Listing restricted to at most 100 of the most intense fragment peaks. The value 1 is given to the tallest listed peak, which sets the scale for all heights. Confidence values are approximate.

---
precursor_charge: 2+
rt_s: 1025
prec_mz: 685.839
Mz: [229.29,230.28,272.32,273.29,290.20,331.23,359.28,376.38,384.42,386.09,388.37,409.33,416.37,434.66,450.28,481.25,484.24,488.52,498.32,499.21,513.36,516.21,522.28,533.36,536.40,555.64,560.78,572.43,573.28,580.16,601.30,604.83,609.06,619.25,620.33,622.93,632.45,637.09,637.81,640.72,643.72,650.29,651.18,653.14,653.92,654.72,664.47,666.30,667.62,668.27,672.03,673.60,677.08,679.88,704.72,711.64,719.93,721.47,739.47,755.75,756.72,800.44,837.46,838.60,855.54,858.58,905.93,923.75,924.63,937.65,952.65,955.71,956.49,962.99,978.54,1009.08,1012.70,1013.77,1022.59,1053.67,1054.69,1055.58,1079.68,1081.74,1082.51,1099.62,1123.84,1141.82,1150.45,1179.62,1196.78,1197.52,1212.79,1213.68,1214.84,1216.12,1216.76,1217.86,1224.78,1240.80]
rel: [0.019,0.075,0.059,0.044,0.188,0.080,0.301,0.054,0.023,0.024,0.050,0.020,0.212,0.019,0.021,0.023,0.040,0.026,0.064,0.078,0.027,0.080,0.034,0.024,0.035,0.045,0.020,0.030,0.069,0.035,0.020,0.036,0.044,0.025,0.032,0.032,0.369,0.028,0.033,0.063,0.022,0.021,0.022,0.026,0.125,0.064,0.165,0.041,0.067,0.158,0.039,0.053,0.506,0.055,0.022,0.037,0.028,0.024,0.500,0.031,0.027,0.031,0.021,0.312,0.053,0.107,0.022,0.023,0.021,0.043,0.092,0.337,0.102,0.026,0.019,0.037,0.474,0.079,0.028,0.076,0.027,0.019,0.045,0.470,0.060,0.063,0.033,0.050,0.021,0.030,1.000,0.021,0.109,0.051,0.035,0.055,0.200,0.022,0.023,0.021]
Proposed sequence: (tmt)-EGPPEVNEDR, 0.99
Elemental formula: C54[13C]4H92N15[15N]O22
Bonds covered: 8 of 9
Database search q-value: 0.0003
Measured neutral mass: 1369.663 Da
Order not shown by the fragments: P4-E5
Fragment annotation: y2 290.20, y4 533.36, y5 632.45, y7 858.58, y8 955.71, y9 1012.70, b1 359.28, b2 416.37, b3 513.36, b5 739.47, b6 838.60, b7 952.65, b8 1081.74, b9 1196.78, y2-H2O 272.32, y4-NH3 516.21, y8-H2O 937.65, b5-H2O 721.47, b9-NH3 1179.62, a2 388.37, p-H2O++ 677.08, y9 13C 1013.77

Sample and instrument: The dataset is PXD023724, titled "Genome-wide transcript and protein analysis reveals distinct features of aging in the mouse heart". Sampled organism(s): Mus musculus. Whole hearts lysed in SDS buffer, reduced/alkylated, methanol/chloroform precipitated, Lys-C/trypsin digested, TMT 10-plex labelled, basic reversed-phase fractionated into 24 fractions, LC-MS/MS on Orbitrap Fusion. Recorded for this sample: strain: Diversity Outbred; material: heart; mixed in run: 10 mice of ages 6, 12 and 18 months, both sexes. The digest was prepared with trypsin. Acquisition: CID on Orbitrap Fusion. Expect fragment mass errors of up to 0.5 m/z.